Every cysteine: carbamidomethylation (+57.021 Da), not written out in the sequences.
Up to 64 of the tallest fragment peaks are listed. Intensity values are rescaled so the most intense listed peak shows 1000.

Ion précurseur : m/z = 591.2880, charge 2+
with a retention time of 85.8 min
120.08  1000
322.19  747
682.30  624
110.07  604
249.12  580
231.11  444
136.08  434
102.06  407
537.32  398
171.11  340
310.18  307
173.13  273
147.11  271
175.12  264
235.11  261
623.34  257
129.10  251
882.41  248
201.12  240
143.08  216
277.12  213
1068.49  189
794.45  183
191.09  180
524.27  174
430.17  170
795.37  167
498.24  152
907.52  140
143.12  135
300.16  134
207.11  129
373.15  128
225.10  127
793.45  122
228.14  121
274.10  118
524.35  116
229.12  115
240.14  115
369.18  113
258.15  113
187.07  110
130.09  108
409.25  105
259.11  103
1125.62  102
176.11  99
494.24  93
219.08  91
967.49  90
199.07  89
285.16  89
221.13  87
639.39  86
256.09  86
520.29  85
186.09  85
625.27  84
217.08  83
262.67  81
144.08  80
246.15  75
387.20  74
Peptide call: LGESLGMGDFR 99%
Modified residues: none
Formula: C50H80N14O17S
Calculated monoisotopic mass: 1180.5547 Da
Explained intensity: 36%
Neutral mass: 1180.561 Da
Stretches of unproven order: S4-L5, G8-D9
Marked peaks: imm E 102.06, imm F 120.08, a2 143.12, b2 171.11, y1 175.12, int SLG-H2O 240.14, int GES-H2O 256.09, int SLG 258.15, int GES 274.10, b3 300.16, y2 322.19, b4-H2O 369.18, y4 494.24, y5 625.27, y6 682.30, y8 882.41, y10 1068.49

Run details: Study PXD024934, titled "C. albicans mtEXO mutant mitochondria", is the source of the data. The specimen is from Candida albicans. The proteins underwent trypsin digestion. Tandem mass spectra were obtained on LTQ Orbitrap Elite by means of HCD fragmentation.